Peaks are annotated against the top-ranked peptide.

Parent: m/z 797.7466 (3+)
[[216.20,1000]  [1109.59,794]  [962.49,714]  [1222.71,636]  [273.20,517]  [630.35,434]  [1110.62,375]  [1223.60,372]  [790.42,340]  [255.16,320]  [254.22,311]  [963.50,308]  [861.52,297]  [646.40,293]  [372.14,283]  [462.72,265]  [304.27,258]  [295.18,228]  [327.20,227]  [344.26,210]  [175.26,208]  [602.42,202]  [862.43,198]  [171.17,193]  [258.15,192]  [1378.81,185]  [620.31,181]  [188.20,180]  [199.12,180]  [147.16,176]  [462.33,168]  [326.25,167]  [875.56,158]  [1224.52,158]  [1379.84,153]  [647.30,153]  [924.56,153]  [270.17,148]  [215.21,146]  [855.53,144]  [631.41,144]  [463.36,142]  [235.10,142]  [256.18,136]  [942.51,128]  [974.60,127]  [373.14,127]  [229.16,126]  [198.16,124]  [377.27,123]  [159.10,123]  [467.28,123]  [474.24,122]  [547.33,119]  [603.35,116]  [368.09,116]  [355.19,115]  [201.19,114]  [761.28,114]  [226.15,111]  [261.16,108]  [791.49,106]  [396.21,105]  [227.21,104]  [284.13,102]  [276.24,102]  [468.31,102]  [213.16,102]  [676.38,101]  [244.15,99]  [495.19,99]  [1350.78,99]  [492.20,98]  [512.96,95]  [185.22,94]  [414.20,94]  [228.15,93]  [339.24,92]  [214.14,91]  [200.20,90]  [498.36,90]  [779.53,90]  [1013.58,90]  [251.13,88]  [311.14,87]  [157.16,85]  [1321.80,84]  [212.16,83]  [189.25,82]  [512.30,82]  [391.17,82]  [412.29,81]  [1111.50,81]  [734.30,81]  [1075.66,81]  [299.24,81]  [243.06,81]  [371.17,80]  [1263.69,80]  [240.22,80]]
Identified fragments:
147.16,y1
254.22,b2
258.15,y2-H2O
276.24,y2
377.27,y3
462.33,b4
474.24,y4-H2O
492.20,y4
602.42,a6 or y5-H2O
620.31,y5
630.35,b6
631.41,b6 iso1
790.42,y7
791.49,y7 iso1
855.53,b9
861.52,y8
862.43,y8 iso1
924.56,b10-H2O
942.51,b10
974.60,y9
1013.58,a11
1075.66,y10
1263.69,y12
1350.78,y13
Assignment: RPHAPAPGASVSTSTIAGIQDTEK
Match probability: 0.99
PTMs: none
Elemental formula: C101H167N31O36
Error: -0.4 ppm
Intensity explained: 23%
Bond coverage: 16 of 23
Source protein: RANBP2-like and GRIP domain-containing protein 5/6 isoform X1 (LOC726272, A0A7M7LNT8)
Protein positions: 1510-1533
Neutral mass: 2390.218 Da
Residues the ladder does not order: R1-P2, H3-A4, P5-A6, P7-A9, T13-S14, G18-I19

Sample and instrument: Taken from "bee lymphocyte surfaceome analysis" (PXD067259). Derived from Apis mellifera. Recorded for this sample: material: hemocytes; extract: cell-surface tryptic shaving peptides. Proteins were digested with trypsin. Acquisition details: instrument Orbitrap Exploris 240, fragmentation HCD. Fragment m/z values are accurate only to about 0.5.